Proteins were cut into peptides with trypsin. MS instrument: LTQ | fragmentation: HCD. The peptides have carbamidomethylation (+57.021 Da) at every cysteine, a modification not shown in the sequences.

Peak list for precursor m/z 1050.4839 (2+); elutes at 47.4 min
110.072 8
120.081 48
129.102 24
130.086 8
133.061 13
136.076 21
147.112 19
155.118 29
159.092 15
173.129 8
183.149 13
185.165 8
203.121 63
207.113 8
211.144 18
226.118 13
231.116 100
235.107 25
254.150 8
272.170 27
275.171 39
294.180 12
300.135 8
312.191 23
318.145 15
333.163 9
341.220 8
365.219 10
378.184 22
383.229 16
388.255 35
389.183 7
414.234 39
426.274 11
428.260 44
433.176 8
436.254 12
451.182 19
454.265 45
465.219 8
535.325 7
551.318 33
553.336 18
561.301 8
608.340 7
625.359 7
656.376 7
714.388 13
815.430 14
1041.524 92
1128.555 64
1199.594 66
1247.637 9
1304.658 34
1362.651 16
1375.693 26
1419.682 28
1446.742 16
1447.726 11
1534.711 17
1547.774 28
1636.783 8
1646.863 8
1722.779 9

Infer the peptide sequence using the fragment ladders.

The neutral mass of the precursor (m/z 1050.4839, 2+) is 2098.953 Da.

y-ion ladder, read starting at the C-terminus, from H2O plus a proton (19.018):
y1 147.112: +128.094 = K
y ion 275.171: +128.059 = a gap (could be Q, or A + G, in either order)
y ion 388.255: +113.084 = L/I
y ion 551.318: +163.063 = Y
y ion 714.388: +163.070 = Y
y ion 815.430: +101.042 = T
y ion 1041.524: +226.094 = a gap (could be E + P, in either order)
y ion 1128.555: +87.031 = S
y ion 1199.594: +71.039 = A
y ion 1362.651: +163.057 = Y
y ion 1419.682: +57.031 = G
y ion 1534.711: +115.029 = D
y ion 1722.779: +188.068 = a gap (could be G + M, or S + T, in either order)
Taking the last y ion from MH+ leaves 377.18 = an unassigned stretch

b ions, from the N-terminus, starting at a proton (1.007):
b2 231.116: +230.109 = a gap (could be E + T, or M + V, in either order)
b3 378.184: +147.068 = F
b4 465.219: +87.035 = S

Across the two ladders, b 465.219 to the complement of y 1534.711: 101.04 = T

These singly charged ions give only part of the sequence: [gap 230.109]FSTDGYAS[gap 226.094]TYYL[gap 128.059]K. I and L are not distinguished.

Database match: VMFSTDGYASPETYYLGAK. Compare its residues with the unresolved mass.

VM accounts for the 230.109 gap (calc. 230.109).
PE accounts for the 226.094 gap (calc. 226.095).
GA accounts for the 128.059 gap (calc. 128.059).
Its calculated mass is 2098.956 Da, and the precursor gives 2098.953.

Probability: 99%
Annotation: 120.081 [Imm-F]; 129.102 [y1-H2O]; 130.086 [y1-NH3]; 136.076 [Imm-Y]; 147.112 [y1]; 203.121 [a2]; 207.113 [FS-CO internal]; 231.116 [b2]; 235.107 [FS internal]; 275.171 [y3]; 378.184 [b3]; 388.255 [y4]; 451.182 [FSTD internal]; 465.219 [b4]; 551.318 [y5]; 714.388 [y6]; 815.430 [y7]; 1041.524 [y9]; 1128.555 [y10]; 1199.594 [y11]; 1362.651 [y12]; 1419.682 [y13]; 1534.711 [y14]; 1722.779 [y16]